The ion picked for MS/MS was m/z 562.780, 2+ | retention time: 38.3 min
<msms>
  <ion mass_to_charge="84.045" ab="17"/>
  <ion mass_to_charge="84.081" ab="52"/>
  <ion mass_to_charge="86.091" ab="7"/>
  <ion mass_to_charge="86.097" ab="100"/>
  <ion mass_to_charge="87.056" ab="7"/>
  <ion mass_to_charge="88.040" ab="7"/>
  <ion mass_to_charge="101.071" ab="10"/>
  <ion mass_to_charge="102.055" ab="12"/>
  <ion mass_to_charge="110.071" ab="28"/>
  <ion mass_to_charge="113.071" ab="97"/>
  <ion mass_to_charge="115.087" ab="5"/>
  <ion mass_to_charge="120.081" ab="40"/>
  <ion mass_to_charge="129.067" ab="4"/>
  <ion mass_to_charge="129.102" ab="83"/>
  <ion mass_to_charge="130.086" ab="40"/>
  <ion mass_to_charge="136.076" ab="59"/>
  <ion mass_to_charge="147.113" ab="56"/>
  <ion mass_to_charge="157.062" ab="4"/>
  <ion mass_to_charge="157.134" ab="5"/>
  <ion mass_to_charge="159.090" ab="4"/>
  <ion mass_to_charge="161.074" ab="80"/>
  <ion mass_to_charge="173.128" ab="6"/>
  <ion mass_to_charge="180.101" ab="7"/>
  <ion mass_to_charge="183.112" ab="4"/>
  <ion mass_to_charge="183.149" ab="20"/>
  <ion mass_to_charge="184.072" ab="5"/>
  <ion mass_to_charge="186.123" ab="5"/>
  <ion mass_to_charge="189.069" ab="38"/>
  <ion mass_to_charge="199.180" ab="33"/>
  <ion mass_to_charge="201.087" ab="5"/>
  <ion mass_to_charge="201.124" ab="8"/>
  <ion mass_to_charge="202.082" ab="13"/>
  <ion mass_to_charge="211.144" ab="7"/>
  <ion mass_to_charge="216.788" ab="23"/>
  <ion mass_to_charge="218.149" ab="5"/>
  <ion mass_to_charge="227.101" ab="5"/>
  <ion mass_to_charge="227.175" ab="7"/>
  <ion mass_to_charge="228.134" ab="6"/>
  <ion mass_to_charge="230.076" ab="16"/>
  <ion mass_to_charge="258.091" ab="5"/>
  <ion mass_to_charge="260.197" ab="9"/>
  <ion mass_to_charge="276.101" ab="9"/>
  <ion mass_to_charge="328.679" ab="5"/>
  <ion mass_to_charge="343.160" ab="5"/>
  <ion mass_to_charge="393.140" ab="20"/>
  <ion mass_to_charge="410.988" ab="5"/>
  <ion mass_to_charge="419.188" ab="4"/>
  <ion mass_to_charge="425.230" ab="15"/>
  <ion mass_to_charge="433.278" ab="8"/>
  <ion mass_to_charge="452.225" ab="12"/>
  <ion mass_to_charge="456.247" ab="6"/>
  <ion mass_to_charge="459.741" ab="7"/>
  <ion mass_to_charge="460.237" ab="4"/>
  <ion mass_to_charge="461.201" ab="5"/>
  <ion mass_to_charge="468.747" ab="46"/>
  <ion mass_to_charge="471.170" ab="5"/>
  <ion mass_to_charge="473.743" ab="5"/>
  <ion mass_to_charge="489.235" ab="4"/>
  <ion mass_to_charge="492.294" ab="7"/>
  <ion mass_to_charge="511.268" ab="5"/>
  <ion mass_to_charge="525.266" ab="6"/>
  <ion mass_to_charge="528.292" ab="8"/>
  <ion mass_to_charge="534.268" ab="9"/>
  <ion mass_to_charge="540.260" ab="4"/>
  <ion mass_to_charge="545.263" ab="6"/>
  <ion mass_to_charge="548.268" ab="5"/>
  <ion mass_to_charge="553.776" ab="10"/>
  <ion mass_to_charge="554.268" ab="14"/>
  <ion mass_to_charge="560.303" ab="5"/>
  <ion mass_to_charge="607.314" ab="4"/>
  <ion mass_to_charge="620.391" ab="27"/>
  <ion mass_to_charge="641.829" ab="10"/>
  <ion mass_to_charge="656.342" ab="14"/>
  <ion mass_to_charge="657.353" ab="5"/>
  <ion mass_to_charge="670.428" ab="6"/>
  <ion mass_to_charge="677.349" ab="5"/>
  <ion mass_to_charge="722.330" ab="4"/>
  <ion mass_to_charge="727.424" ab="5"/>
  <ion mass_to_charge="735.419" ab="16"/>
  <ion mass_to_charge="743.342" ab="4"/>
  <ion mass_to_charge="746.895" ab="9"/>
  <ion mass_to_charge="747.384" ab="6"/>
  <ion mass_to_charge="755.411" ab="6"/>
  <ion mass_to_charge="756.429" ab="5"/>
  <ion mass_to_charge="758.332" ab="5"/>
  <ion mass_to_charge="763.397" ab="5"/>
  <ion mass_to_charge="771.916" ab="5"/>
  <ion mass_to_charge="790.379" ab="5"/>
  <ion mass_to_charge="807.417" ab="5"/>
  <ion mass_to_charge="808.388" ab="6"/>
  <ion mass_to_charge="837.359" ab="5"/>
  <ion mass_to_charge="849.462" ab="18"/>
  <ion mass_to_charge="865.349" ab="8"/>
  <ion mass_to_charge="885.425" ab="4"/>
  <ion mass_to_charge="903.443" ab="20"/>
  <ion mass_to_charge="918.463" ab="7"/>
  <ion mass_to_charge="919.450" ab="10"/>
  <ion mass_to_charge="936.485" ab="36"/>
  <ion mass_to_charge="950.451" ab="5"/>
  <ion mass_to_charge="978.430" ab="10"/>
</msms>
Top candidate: GMSNDGRFLK
P(correct): 99%
Modified residues: none
Formula: C47H77N15O15S
Share of listed intensity explained: 55%
Cleavages seen: 7 of 9
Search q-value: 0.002
Taxon: Mus musculus
Termini: one end was not made by the enzyme
Matched peaks: 84.081 K-NH3 immonium, 86.097 L/I immonium, 87.056 N immonium, 88.040 D immonium, 120.081 F immonium, 129.102 y1-H2O, 130.086 y1-NH3, 147.113 y1, 161.074 a2, 184.072 int(SN-H2O), 189.069 b2, 202.082 int(SN), 230.076 int(ND), 258.091 b3-H2O, 260.197 y2, 276.101 b3, 425.230 y7^2, 459.741 y8-H2O^2, 460.237 y8-NH3^2, 468.747 y8^2, 525.266 y9-H2O^2, 534.268 y9^2, 553.776 precursor-H2O^2, 554.268 precursor-NH3^2, 620.391 y5, 735.419 y6, 849.462 y7, 865.349 b8, 918.463 y8-H2O, 919.450 y8-NH3, 936.485 y8, 950.451 a9, 978.430 b9

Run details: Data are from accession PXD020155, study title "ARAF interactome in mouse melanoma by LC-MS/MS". The analysed material came from Mus musculus. Sample conditions: strain: NRAS-mutated mouse melanoma cells; material: cultured melanoma cells; medium: HAM F-12 with 10% fetal bovine serum; extract: anti-ARAF immunoprecipitation, on-bead tryptic digest. Cleaved with trypsin. Fragmentation: HCD; instrument: Q Exactive HF-X.